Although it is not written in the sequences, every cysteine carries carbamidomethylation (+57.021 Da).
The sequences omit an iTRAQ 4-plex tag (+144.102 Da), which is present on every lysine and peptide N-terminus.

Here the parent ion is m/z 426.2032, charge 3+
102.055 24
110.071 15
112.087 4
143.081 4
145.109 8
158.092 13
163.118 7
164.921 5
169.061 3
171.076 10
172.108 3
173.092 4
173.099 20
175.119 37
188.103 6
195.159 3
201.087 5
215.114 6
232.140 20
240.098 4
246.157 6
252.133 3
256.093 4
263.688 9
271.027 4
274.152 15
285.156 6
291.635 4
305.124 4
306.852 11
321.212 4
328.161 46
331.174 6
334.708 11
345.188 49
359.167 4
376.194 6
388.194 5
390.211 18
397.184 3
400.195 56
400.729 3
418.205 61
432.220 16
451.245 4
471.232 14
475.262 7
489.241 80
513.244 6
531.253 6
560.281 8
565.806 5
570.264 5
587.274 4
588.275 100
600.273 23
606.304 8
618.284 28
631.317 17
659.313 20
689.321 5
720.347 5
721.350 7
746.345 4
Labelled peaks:
mz,ion
175.119,y1 +R
232.140,y2 +G
345.188,y3 +P[Oxidation]
173.099,y3 2+
432.220,y4 +S
489.241,y5 +G
618.284,y6 +E
689.321,y7 +A
746.345,y8 +G
274.152,b1 +E
331.174,b2 +G
418.205,b3 +S
531.253,b4 +P[Oxidation]
588.275,b5 +G
659.313,b6 +A
158.092,y1-NH3
215.114,y2-NH3
328.161,y3-NH3
471.232,y5-H2O
600.273,y6-H2O
400.195,b3-H2O
513.244,b4-H2O
570.264,b5-H2O
246.157,a1
390.211,a3
560.281,a5
631.317,a6
143.081,int. P[Oxidation]G-CO
171.076,int. P[Oxidation]G
173.092,int. SP[Oxidation]-CO
201.087,int. SP[Oxidation]
102.055,imm(E)
112.087,imm(R-NH3)
145.109,cleaved tag
Sequences that fit:
* EGSP[Oxidation]GAEGSP[Oxidation]GR	probable
Mods: oxidation on P4 and oxidation on P10; Calculated monoisotopic mass: 1275.5813 Da; Intensity explained: 82%; Species: Mus musculus

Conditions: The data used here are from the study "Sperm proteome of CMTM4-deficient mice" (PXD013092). The sample derives from Mus musculus. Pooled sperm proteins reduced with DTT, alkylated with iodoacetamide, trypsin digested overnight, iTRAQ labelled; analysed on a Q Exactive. Sample details: material: sperm; itraq mix: Cmtm4 knockout and wild type. Digestion enzyme: trypsin. The mass spectrometer was Q Exactive.